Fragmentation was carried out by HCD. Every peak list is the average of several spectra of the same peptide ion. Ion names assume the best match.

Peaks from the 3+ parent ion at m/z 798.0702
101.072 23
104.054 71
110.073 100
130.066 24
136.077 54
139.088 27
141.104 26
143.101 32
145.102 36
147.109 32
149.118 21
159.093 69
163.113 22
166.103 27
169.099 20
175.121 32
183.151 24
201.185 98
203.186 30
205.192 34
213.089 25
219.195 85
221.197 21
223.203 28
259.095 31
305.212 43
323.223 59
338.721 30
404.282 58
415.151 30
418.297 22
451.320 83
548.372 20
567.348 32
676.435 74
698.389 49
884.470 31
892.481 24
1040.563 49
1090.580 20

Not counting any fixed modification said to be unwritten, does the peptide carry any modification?
Yes, specifically an iTRAQ 8-plex tag on the N-terminus and an iTRAQ 8-plex tag on K15.

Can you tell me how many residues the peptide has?
15 amino acid residues.

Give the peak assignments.
451.320 y1 +K(+304.21), 676.435 y3 +PQ, 338.721 y3^2, 1090.580 y7, 404.282 b1 +(+304.21)-V, 567.348 b2 +Y, 698.389 b3 +M, 884.470 b4 +W, 1040.563 b6 +VG, 415.151 int PDSD, 101.072 Q immonium, 104.054 M immonium, 136.077 Y immonium, 159.093 W immonium, 305.212 cleaved tag

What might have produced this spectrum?
(+304.21)-VYMWVGMMPDSDPQK(+304.21), secure

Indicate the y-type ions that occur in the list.
y1, y3 and y7.

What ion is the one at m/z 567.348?
m/z 567.348 represents b2, namely the first 2 residues (VY), charge 1+.

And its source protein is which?
Endoglucanase (bcsZ, P37651), residues 247 to 261.

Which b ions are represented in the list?
b1, b2, b3, b4 and b6.